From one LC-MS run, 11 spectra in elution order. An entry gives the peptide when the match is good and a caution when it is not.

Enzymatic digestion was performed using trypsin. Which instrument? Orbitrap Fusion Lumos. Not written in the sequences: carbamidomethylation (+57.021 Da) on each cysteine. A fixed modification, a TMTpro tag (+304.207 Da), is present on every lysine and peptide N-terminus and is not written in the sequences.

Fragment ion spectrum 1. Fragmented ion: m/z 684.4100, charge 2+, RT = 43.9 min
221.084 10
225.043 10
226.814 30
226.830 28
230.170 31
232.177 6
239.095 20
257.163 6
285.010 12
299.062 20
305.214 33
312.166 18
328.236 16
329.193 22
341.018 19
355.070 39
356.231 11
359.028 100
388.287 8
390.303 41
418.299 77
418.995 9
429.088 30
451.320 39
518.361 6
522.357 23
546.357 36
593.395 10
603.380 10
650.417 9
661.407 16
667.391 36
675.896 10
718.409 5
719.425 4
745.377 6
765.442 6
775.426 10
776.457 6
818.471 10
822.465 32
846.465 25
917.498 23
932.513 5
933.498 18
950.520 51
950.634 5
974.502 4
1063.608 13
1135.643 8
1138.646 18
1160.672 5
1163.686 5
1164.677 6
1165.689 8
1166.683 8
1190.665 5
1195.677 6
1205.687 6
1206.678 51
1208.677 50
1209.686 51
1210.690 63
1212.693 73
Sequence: IQGS(fo)GAAK
Reliability: strong, 90%
Formula: C47[13C]14H104N12[15N]4O18; Backbone bonds with an ion: 7 of 7; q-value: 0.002; Species: Bdellovibrio bacteriovorus; Neutral mass: 1366.805 Da
Annotated peaks: 305.214 = cleaved tag, 390.303 = a1, 418.299 = b1, 451.320 = y1, 518.361 = a2, 522.357 = y2, 546.357 = b2, 593.395 = y3, 603.380 = b3, 650.417 = y4, 675.896 = p-17^2, 718.409 = b4, 765.442 = y5, 775.426 = b5, 818.471 = a6, 822.465 = y6, 846.465 = b6, 917.498 = b7, 932.513 = y7-18, 933.498 = y7-17, 950.520 = y7

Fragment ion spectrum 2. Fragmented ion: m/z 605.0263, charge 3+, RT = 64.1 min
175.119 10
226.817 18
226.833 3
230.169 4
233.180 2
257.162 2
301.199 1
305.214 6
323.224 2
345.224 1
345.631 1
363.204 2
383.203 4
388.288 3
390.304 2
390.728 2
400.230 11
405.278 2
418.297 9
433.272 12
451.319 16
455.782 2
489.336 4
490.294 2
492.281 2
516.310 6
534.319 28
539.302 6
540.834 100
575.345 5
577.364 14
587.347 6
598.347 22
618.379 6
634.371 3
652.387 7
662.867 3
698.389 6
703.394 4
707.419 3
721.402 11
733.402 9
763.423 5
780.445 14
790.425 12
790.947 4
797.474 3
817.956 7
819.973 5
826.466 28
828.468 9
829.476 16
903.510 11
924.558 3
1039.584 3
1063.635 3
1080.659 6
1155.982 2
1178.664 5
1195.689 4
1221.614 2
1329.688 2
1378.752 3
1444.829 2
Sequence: LAEN(deam)GLIQIRPQR
Reliability: very strong, 99%
Formula: C73[13C]7H138N22[15N]2O23; Backbone bonds with an ion: 9 of 12; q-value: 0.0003; Neutral mass: 1812.057 Da
Annotated peaks: 175.119 = y1, 305.214 = cleaved tag, 383.203 = y3-17, 390.304 = a1, 390.728 = y6-17^2, 400.230 = y3, 418.297 = b1, 455.782 = y7^2, 489.336 = b2, 539.302 = y4-17, 540.834 = y9^2, 598.347 = y10^2, 618.379 = b3, 652.387 = y5-17, 662.867 = y11^2, 698.389 = y12^2, 707.419 = b10^2, 733.402 = b4, 780.445 = y6-17, 790.425 = b5, 797.474 = y6, 819.973 = b12^2, 903.510 = b6, 1063.635 = y9-17, 1080.659 = y9, 1178.664 = y10-17, 1195.689 = y10, 1378.752 = y12-17

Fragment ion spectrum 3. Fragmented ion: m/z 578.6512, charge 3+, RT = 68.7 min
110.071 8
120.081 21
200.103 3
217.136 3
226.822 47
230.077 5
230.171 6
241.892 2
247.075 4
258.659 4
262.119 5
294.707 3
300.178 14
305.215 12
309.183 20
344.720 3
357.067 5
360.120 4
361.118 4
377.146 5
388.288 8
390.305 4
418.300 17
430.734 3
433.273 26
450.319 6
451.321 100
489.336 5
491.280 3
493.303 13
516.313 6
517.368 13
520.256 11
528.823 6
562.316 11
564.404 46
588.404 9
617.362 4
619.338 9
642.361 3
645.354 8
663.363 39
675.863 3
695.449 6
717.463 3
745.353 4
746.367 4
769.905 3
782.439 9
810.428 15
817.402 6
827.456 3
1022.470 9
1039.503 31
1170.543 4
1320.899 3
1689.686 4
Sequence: QT(fo)TFNDMIK
Reliability: moderate, 70%
Lower-ranked matches: QTT(fo)FNDMIK - very weak, 20%
Neutral mass: 1732.932 Da
Annotated peaks under the best match: 120.081 = F immonium, 230.077 = ND internal, 247.075 = DM internal, 262.119 = FN internal, 305.215 = cleaved tag, 361.118 = NDM internal, 377.146 = FND internal, 433.273 = b1, 451.321 = y1, 562.316 = b2, 564.404 = y2, 645.354 = b3-18, 663.363 = b3, 695.449 = y3, 782.439 = a4, 810.428 = b4, 1022.470 = b6-17, 1039.503 = b6, 1170.543 = b7

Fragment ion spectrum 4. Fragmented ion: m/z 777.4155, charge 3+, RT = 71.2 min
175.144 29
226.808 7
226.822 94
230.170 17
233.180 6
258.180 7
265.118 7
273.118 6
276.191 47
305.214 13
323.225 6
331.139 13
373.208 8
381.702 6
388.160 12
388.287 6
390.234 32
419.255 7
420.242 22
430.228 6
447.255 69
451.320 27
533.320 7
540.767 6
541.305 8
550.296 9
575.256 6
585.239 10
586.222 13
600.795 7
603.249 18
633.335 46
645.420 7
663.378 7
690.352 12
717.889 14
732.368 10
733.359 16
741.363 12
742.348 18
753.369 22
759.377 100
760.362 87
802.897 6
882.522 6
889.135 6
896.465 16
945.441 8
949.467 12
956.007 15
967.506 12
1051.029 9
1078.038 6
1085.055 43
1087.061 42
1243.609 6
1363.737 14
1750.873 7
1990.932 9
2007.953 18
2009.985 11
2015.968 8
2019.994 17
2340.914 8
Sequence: no reliable match
Neutral mass: 2329.225 Da

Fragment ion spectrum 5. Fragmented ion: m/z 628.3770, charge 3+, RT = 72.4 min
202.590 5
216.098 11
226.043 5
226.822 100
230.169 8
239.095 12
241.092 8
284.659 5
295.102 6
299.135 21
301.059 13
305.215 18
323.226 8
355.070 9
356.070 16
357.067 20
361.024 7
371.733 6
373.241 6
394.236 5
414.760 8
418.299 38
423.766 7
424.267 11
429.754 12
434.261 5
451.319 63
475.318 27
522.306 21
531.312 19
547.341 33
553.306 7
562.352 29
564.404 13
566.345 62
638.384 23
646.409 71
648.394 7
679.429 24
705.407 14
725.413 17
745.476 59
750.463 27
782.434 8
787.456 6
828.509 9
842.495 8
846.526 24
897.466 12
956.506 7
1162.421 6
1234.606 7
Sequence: LEVVTNTAALDK at M+1
Reliability: very strong, 99%
Formula: C71[13C]14H146N16[15N]4O26; Backbone bonds with an ion: 9 of 11; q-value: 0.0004; Species: Bdellovibrio bacteriovorus; Neutral mass: 1882.109 Da (M+1 peak)
Annotated peaks: 216.098 = TN internal, 305.215 = cleaved tag, 418.299 = b1, 451.319 = y1, 547.341 = b2, 566.345 = y2, 646.409 = b3, 679.429 = y3, 745.476 = b4, 750.463 = y4, 828.509 = b5-18, 846.526 = b5

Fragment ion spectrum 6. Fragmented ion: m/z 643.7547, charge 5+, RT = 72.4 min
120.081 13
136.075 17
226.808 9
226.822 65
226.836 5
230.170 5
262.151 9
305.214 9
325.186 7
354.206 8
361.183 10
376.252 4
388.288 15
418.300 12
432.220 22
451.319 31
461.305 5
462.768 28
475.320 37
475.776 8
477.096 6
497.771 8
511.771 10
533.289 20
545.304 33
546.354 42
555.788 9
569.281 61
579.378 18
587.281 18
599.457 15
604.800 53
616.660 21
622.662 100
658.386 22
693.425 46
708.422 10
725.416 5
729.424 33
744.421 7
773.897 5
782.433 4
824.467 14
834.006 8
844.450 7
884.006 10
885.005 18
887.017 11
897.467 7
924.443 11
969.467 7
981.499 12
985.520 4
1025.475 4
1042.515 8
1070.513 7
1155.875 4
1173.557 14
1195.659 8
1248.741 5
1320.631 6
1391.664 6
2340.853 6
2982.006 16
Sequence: IGYSGDSSSDISLKPLNYEQK at M+1
Reliability: strong, 90%
Formula: C124[13C]21H232N28[15N]6O46; Backbone bonds with an ion: 10 of 20; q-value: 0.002; Neutral mass: 3213.737 Da (M+1 peak)
Annotated peaks: 136.075 = Y immonium, 305.214 = cleaved tag, 418.300 = b1, 451.319 = y1, 475.320 = b2, 579.378 = y2, 708.422 = y3, 725.416 = b4, 782.433 = b5, 897.467 = b6, 985.520 = y5, 1195.659 = y7

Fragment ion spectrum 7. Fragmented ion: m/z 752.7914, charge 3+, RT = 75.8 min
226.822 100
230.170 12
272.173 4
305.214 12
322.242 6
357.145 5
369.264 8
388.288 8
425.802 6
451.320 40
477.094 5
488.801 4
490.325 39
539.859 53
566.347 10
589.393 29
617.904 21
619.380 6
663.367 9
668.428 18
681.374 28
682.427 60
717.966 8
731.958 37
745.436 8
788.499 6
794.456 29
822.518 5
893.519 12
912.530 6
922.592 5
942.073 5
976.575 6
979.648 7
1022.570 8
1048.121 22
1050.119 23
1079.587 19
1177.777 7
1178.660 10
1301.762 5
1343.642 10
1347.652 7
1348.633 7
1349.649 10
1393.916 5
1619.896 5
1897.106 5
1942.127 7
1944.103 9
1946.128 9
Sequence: KIEVVGEVIS(fo)DK
Reliability: strong, 90%
Formula: C83[13C]21H177N17[15N]6O30; Backbone bonds with an ion: 11 of 11; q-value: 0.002; Species: Bdellovibrio bacteriovorus; Neutral mass: 2255.352 Da
Annotated peaks: 305.214 = cleaved tag, 369.264 = b1^2, 425.802 = b2^2, 451.320 = y1, 490.325 = b3^2, 539.859 = b4^2, 566.347 = y2, 589.393 = b5^2, 617.904 = b6^2, 663.367 = y3-18, 681.374 = y3, 682.427 = b7^2, 731.958 = b8^2, 788.499 = b9^2, 794.456 = y4, 893.519 = y5, 979.648 = b3, 1022.570 = y6, 1079.587 = y7, 1177.777 = b5, 1178.660 = y8

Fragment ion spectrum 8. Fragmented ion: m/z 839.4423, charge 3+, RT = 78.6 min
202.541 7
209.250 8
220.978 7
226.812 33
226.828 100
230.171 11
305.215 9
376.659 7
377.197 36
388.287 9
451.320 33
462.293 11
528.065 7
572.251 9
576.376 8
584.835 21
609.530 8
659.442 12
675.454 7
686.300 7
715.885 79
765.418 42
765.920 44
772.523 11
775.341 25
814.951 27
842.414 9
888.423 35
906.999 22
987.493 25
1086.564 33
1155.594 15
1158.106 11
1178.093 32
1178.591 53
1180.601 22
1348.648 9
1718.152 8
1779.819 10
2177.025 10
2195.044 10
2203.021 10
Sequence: KGEMNFDVVIAS(fo)PDAMR
Reliability: strong, 90%
Formula: C97[13C]14H180N24[15N]4O33S2; Backbone bonds with an ion: 8 of 16; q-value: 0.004; Neutral mass: 2515.305 Da
Annotated peaks: 305.215 = cleaved tag, 377.197 = y3, 462.293 = b3^2, 572.251 = y5-17, 584.835 = b5^2, 715.885 = b7^2, 765.418 = b8^2, 765.920 = b8^2 isotope, 775.341 = y7, 814.951 = b9^2, 888.423 = y8, 987.493 = y9, 1086.564 = y10, 1348.648 = y12, 1779.819 = y16

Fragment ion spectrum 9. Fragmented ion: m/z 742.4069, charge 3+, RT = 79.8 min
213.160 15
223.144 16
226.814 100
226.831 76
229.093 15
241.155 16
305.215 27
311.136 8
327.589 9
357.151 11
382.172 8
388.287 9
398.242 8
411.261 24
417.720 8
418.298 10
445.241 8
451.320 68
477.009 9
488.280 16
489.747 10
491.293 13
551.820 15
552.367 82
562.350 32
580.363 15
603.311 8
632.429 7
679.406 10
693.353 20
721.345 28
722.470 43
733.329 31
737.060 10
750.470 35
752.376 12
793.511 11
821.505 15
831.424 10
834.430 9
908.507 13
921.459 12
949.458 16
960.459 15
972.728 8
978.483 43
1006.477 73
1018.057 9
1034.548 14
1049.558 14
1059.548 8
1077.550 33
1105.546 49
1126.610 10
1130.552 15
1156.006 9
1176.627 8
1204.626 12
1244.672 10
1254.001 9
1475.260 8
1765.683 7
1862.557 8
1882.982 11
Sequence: WS(fo)DIDGVVNNAGITK
Reliability: strong, 85%
Formula: C86[13C]14H159N21[15N]4O31; Backbone bonds with an ion: 11 of 14; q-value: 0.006; Species: Bdellovibrio bacteriovorus; Neutral mass: 2224.199 Da
Annotated peaks: 305.215 = cleaved tag, 357.151 = NNAG internal, 451.320 = y1, 491.293 = b1, 552.367 = y2, 693.353 = a3, 721.345 = b3, 722.470 = y4, 793.511 = y5, 834.430 = b4, 921.459 = a5, 949.458 = b5, 978.483 = a6, 1006.477 = b6, 1077.550 = a7, 1105.546 = b7, 1176.627 = a8, 1204.626 = b8

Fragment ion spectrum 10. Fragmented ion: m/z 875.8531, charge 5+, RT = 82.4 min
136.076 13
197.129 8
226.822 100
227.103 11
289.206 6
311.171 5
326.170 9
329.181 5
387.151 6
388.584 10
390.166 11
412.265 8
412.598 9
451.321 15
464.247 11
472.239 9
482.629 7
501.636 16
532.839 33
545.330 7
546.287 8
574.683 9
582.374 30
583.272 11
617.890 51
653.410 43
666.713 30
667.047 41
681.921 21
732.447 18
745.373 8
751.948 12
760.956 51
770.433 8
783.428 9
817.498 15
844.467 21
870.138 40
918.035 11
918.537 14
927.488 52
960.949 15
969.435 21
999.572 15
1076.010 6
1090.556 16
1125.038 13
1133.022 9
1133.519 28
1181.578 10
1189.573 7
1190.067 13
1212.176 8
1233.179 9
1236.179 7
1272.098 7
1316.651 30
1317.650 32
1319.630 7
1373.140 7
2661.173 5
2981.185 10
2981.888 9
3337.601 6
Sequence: KGGVNVAAGTGISNYINTIPVEEQPEYPGNLELER plus a calcium ion in place of two protons (+37.947 Da), site not determined
Reliability: weak, 40%
Neutral mass: 4374.229 Da
Annotated peaks: 136.076 = Y immonium, 197.129 = PV internal, 227.103 = PE internal, 311.171 = INT-18 internal, 329.181 = INT internal, 390.166 = PEY internal, 464.247 = y8^2, 532.839 = b5^2, 546.287 = y4, 582.374 = b6^2, 617.890 = b7^2, 653.410 = b8^2, 681.921 = b9^2, 732.447 = b10^2, 751.948 = b11-18^2, 760.956 = b11^2, 817.498 = b12^2, 918.035 = b14^2, 918.537 = b14^2 isotope, 927.488 = y8, 999.572 = b15^2, 1076.010 = y18^2, 1090.556 = y9, 1133.022 = y19^2, 1189.573 = y20^2, 1190.067 = y20^2 isotope, 1316.651 = y11, 1317.650 = y11 isotope

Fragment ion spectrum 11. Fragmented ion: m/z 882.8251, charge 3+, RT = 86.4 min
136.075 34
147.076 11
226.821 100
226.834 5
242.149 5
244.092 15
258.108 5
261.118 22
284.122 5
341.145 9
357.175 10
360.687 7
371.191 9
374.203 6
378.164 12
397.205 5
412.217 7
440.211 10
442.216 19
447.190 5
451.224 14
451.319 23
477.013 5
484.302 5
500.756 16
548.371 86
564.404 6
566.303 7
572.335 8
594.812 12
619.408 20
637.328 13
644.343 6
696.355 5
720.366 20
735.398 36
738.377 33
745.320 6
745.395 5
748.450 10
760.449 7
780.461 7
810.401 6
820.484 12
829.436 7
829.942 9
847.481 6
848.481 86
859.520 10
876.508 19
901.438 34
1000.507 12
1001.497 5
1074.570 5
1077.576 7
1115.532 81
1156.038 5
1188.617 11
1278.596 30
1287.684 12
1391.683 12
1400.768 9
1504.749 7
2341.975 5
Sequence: D(-h2o)GIYLPEGGVIQEIGAEAPK
Reliability: strong, 85%
Formula: C108[13C]14H194N24[15N]4O36; Backbone bonds with an ion: 12 of 19; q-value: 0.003; Species: Bdellovibrio bacteriovorus; Neutral mass: 2645.453 Da
Annotated peaks: 136.075 = Y immonium, 242.149 = IGA internal, 244.092 = EGG internal, 258.108 = GAE internal, 284.122 = PEG internal, 341.145 = PEGG internal, 371.191 = IQE internal, 374.203 = YLP internal, 397.205 = LPEG internal, 440.211 = PEGGV internal, 451.319 = y1, 548.371 = y2, 572.335 = b3, 619.408 = y3, 735.398 = b4, 748.450 = y4, 820.484 = a5, 848.481 = b5, 876.508 = y6, 1074.570 = b7, 1188.617 = b9, 1287.684 = b10, 1400.768 = b11